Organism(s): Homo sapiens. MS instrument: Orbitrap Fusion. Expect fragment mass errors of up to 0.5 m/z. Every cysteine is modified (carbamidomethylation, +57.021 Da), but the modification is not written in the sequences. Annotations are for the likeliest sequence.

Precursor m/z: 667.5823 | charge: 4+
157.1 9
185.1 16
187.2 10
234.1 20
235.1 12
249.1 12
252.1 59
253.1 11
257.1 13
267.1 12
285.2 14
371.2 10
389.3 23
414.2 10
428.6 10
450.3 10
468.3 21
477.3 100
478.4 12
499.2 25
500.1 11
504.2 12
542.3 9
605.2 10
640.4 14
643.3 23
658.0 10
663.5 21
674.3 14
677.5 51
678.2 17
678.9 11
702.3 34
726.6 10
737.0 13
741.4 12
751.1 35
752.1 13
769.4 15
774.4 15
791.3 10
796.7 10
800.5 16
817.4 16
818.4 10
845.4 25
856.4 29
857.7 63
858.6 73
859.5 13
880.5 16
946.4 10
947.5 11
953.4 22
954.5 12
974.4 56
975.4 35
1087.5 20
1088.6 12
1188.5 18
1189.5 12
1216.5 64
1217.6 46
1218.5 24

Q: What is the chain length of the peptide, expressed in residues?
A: Residue count: 22.

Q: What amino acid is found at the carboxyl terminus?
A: Lysine, i.e. K.

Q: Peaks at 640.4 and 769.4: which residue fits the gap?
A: With a residue mass of 129.0, glutamate (E) matches the gap of 129.0.

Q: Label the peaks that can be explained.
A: 252.1 [y2], 389.3 [y3], 504.2 [y4], 640.4 [y5], 769.4 [y6], 856.4 [y7], 953.4 [y8], 477.3 [y8++], 658.0 [y11++], 726.6 [y12++], 947.5 [y16++], 542.3 [b4], 643.3 [b5], 774.4 [b6], 845.4 [b7], 974.4 [b8], 1087.5 [b9], 1216.5 [b10], 677.5 [b11++], 751.1 [b12++], 800.5 [b13++], 857.7 [b14++], 234.1 [y2-H2O], 371.2 [y3-H2O], 249.1 [b2-NH3], 817.4 [a7], 946.4 [a8], 1188.5 [a10], 791.3 [y13++ or b13-H2O++], 954.5 [y8 isotope], 975.4 [b8 isotope], 1088.6 [b9 isotope], 1217.6 [b10 isotope]

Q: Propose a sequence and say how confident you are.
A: VR[+10.0083]EFTMAEIEHFVDPSEK[+8.0142]DHPK[+8.0142]
Reliability: 99%

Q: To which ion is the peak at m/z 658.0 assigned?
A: m/z 658.0: y11++, the last 11 residues (FVDPSEKDHPK), charge 2+.

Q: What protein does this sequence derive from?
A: Glycine--tRNA ligase (GARS1, P41250), residues 343 to 364.

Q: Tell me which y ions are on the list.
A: y2, y3, y4, y5, y6, y7, y8, y11, y12 and y16.